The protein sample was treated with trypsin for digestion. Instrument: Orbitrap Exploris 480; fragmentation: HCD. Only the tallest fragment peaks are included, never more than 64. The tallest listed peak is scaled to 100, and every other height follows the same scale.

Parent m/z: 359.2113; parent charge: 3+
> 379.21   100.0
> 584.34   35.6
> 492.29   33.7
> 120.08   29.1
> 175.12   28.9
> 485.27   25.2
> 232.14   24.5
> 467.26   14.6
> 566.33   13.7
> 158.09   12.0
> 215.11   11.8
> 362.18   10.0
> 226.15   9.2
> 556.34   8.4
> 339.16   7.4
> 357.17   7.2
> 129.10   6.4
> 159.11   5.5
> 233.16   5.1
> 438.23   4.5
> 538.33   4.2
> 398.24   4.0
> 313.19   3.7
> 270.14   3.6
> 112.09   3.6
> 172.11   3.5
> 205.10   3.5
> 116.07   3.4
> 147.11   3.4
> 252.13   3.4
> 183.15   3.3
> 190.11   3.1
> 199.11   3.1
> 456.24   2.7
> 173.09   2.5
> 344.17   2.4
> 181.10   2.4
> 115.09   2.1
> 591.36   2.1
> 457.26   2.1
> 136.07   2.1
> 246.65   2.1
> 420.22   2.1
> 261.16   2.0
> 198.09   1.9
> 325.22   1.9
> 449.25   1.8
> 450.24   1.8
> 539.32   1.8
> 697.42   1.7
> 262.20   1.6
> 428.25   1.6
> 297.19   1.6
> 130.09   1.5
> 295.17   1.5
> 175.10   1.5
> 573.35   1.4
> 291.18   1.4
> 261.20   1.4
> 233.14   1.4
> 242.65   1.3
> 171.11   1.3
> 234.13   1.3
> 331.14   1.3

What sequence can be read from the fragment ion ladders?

The precursor's neutral mass is 1074.612 Da, given m/z 359.2113 and charge 3+.

y-ion series, C-terminus onward, starting at 19.018 (water plus a proton):
y1 175.12: +156.10 = R
y2 232.14: +57.02 = G
y3 379.21: +147.07 = F
y4 492.29: +113.08 = L/I
y5 591.36: +99.07 = V
From the last y ion to the intact peptide (MH+): 484.26 = an unread stretch

b ions: N-terminus first, starting mass one proton (1.007):
b2 226.15: +225.14 = a gap consistent with K + P
b4 398.24: +172.09 = a gap consistent with A + T
b5 485.27: +87.03 = S
b6 584.34: +99.07 = V
b7 697.42: +113.08 = L/I
Beyond the last b ion, up to the whole peptide (MH+, less water): 360.19 = an unread stretch

So far the sequence reads (225.14 Da)(172.09 Da)SVLFGR, with masses in place of the unread parts. Each L may be isoleucine.

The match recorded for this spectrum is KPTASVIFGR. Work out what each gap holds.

KP accounts for the 225.14 gap (calc. 225.148).
TA accounts for the 172.09 gap (calc. 172.085).
The whole peptide comes to 1074.619 Da, against 1074.612 measured.

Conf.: almost certain
Fragment matches:
175.12,y1+
232.14,y2+
379.21,y3+
190.11,y3++
492.29,y4+
246.65,y4++
591.36,y5+
226.15,b2+
398.24,b4+
485.27,b5+
584.34,b6+
697.42,b7+
158.09,y1-NH3+
215.11,y2-NH3+
362.18,y3-NH3+
467.26,b5-H2O+
234.13,b5-H2O++
566.33,b6-H2O+
556.34,a6+
171.11,int(PT-CO)
173.09,int(TA)
181.10,int(PT-H2O)
199.11,int(PT)
205.10,int(FG)
233.16,int(IF-CO)
252.13,int(PTA-H2O)
261.16,int(IF)
270.14,int(PTA)
357.17,int(PTAS)
456.24,int(PTASV)
112.09,Imm-R-NH3
120.08,Imm-F